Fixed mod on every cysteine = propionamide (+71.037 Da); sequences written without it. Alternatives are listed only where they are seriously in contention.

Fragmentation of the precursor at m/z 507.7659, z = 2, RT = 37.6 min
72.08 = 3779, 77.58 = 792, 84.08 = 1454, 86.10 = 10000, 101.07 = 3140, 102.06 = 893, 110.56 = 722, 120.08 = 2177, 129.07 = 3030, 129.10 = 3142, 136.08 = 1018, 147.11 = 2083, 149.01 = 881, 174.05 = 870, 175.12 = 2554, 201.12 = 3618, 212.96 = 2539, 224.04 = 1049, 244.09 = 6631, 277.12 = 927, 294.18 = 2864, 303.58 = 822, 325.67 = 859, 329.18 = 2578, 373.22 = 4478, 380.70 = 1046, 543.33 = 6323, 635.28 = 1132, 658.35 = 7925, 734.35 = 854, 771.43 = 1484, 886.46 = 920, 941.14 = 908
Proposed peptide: GADIN[+0.9840]GLPTR [99%]
Mods: deamidation on N5; Formula: C42H71N13O16; Matched intensity: 54%; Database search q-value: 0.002; Neutral mass: 1013.517 Da
Fragment ions: 86.10 is imm L/I | 658.35 is y6 | 244.09 is b3 | 543.33 is y5 | 373.22 is y3 | 101.07 is a2 | 129.07 is b2 | 175.12 is y1 | 886.46 is y8

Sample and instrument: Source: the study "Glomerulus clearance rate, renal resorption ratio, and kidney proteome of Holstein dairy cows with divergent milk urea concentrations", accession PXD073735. Taxonomy: Bos taurus. Sample conditions: strain: German Holstein; material: kidney cortex and medulla; medium: total mixed ration, 15% crude protein. Digestion of the proteins employed trypsin. The spectra were recorded on Q Exactive HF.